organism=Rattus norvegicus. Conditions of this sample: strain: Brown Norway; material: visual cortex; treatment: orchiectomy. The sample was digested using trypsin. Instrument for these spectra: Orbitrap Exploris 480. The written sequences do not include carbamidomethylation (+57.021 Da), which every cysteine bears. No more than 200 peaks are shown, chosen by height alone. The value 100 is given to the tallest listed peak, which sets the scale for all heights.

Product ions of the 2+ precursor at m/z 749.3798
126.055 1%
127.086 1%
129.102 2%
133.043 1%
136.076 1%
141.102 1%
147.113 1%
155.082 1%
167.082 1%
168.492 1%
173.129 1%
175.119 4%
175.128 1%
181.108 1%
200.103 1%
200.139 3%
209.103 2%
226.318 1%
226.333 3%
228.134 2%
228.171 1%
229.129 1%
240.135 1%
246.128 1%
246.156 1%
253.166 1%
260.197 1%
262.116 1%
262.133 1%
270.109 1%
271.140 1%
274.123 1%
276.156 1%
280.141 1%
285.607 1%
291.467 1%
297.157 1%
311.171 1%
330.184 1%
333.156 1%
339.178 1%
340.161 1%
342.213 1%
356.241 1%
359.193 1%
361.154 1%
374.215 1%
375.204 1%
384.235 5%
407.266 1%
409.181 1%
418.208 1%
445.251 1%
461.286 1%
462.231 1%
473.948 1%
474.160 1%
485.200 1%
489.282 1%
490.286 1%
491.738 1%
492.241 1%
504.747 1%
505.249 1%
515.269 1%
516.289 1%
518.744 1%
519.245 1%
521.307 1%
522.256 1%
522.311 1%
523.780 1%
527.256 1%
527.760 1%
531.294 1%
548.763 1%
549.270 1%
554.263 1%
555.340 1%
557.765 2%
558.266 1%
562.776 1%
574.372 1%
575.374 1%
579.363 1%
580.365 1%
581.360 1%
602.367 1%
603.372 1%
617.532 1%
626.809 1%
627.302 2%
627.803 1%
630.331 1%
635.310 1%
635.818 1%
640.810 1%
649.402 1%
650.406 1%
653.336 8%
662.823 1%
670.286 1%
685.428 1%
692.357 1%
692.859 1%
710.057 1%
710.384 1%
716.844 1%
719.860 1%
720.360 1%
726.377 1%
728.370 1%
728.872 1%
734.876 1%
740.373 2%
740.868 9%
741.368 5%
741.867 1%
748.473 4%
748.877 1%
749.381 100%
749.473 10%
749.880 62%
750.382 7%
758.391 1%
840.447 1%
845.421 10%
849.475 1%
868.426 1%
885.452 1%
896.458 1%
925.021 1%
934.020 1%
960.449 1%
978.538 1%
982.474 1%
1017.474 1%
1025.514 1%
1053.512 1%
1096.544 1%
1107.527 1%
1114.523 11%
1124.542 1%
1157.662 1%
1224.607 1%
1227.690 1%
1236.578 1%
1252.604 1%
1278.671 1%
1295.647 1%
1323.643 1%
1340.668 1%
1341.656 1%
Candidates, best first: {"NLRPGDSQNAAQAR": "secure"}
Modifications: none | Theoretical neutral mass: 1496.7444 Da | Error: +0.4 ppm | Explained intensity: 83% | Cleavages seen: 13 of 13 | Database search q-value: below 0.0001 | Measured neutral mass: 1496.745 Da
What each peak is:
y1	175.12
y2	246.16
y3	374.22
y4	445.25
y5	516.29
y6	630.33
y7	758.39
y8	845.42
y9	960.45
y10	1017.47
y11	1114.52
y11(2+)	557.77
y12(2+)	635.82
y13(2+)	692.36
b2	228.13
b3	384.24
b6	653.34
b7	740.37
b8	868.43
b9	982.47
b9(2+)	491.74
b10	1053.51
b10(2+)	527.26
b11	1124.54
b11(2+)	562.78
b12	1252.60
b12(2+)	626.81
b13	1323.64
y2-NH3	229.13
y11-H2O(2+)	548.76
y12-NH3(2+)	627.30
b10-NH3(2+)	518.74
b11-NH3	1107.53
b11-NH3(2+)	554.26
a2	200.14
a3	356.24
a10	1025.51
a11	1096.54
a12	1224.61
a13	1295.65
precursor-NH3(2+)	740.87
precursor(2+)	749.38
internal PG-CO	127.09
internal PG	155.08
internal AQ	200.10
internal PGD	270.11
internal AAQ	271.14
internal PGDSQ	485.20
b9(2+) iso1	492.24
b10-NH3(2+) iso1	519.25
b10(2+) iso1	527.76
y11(2+) iso1	558.27
y12-NH3(2+) iso1	627.80
y13(2+) iso1	692.86
precursor-NH3(2+) iso1	741.37
precursor-NH3(2+) iso2	741.87
precursor(2+) iso1	749.88
precursor(2+) iso2	750.38